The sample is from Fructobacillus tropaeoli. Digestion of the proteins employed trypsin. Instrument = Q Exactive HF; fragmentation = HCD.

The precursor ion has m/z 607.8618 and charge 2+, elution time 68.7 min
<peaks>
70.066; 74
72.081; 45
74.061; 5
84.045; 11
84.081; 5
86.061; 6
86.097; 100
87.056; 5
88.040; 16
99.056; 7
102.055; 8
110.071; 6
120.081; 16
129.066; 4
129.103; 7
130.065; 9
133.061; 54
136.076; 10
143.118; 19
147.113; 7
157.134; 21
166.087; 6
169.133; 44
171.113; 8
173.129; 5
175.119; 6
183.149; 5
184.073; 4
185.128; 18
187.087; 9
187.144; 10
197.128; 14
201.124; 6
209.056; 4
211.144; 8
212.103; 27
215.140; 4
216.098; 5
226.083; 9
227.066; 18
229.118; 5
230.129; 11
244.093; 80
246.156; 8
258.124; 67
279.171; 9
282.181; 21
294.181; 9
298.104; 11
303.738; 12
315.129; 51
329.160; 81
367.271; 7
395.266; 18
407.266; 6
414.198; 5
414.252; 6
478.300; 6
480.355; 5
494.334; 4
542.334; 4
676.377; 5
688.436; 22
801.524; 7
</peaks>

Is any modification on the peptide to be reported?
Negative.

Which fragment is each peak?
147.11 (y(1)), 294.18 (y(2)), 407.27 (y(3)), 478.30 (y(4)), 688.44 (y(6)), 801.52 (y(7)), 244.09 (b(2)), 315.13 (b(3)), 414.20 (b(4)), 129.10 (y(1)-H2O), 226.08 (b(2)-H2O), 227.07 (b(2)-NH3), 298.10 (b(3)-NH3), 88.04 (a(1)), 216.10 (a(2)), 143.12 (AV-CO internal), 157.13 (LA-CO internal), 171.11 (AV internal), 183.15 (LP-CO internal), 185.13 (LA internal), 211.14 (LP internal), 282.18 (PLA internal), 395.27 (LPLA internal), 542.33 (PLALF internal), 70.07 (immonium P), 72.08 (immonium V), 84.05 (immonium Q-NH3), 84.08 (immonium K-NH3), 86.10 (immonium L/I), 120.08 (immonium F)

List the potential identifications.
DQAVLPLALFK
Estimated confidence: very strong

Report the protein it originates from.
MFS family (AraJ) (R53137_KAKDMLNK_00047, A0ABN9YJB6), residues 251 to 261 (shared; other genes: 1).

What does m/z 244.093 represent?
The ion observed at m/z 244.093 is b(2). It represents the first 2 residues (DQ), charge 1+.